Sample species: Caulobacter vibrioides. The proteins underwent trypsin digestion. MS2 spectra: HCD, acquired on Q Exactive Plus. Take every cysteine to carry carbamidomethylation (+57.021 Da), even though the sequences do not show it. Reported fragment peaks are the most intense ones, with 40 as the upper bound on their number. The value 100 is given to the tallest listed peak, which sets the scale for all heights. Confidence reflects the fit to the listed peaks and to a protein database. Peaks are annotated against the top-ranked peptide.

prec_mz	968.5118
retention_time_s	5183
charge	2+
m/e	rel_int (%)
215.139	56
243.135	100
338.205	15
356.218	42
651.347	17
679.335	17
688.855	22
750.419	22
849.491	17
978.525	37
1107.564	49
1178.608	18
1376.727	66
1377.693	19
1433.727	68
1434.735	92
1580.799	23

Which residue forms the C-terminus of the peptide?
R, arginine.

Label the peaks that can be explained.
651.35  y5
750.42  y6 +V
849.49  y7 +V
978.53  y8 +E
1107.56  y9 +E
1178.61  y10 +A
1376.73  y12 +PT
688.86  y12(2+)
1433.73  y13 +G
1580.80  y14 +F
243.14  b2 +EL
356.22  b3 +L
338.21  b3-H2O
215.14  a2
1434.74  y13+i

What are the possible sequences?
  ELLFGPTAEEVVTDIFR 99%

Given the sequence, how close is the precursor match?
The error is +5.2 ppm, given a calculated m/z of 968.5067.